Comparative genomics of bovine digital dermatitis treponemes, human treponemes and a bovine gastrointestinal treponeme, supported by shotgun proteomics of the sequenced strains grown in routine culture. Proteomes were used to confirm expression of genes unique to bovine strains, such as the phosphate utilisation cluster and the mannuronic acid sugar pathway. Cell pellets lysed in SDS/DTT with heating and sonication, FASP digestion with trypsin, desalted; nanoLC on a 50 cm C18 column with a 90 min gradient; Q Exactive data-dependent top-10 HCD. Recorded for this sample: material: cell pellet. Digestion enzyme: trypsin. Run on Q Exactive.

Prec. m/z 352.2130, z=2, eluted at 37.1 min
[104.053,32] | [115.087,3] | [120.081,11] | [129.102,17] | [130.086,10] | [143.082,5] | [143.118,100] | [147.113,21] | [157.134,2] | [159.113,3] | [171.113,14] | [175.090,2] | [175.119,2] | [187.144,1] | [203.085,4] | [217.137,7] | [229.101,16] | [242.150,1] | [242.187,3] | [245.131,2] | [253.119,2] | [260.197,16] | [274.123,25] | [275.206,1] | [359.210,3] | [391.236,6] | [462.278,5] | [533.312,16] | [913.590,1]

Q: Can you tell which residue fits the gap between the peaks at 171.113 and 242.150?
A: Observed difference: 71.037. Matching residue: alanine (A). Residue mass: 71.037.

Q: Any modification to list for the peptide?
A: No, there is none to report.

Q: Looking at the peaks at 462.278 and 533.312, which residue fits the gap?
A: Here the gap is 71.034, a match for alanine (A) with its residue mass of 71.037.

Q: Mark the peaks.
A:
- 147.113: y1 +K
- 260.197: y2 +I
- 391.236: y3 +M
- 462.278: y4 +A
- 533.312: y5 +A
- 171.113: b2 +GI
- 242.150: b3 +A
- 129.102: y1-H2O
- 130.086: y1-NH3
- 242.187: y2-H2O
- 143.118: a2
- 115.087: int AA-CO
- 143.082: int AA
- 175.090: int AM-CO
- 203.085: int AM
- 217.137: int MI-CO
- 245.131: int MI
- 274.123: int AAM
- 104.053: Imm-M

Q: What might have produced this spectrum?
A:
1) GIAAMIK 99%

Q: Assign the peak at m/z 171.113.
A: Ion: b2. m/z: 171.113. Corresponds to the first 2 residues (GI), charge 1+.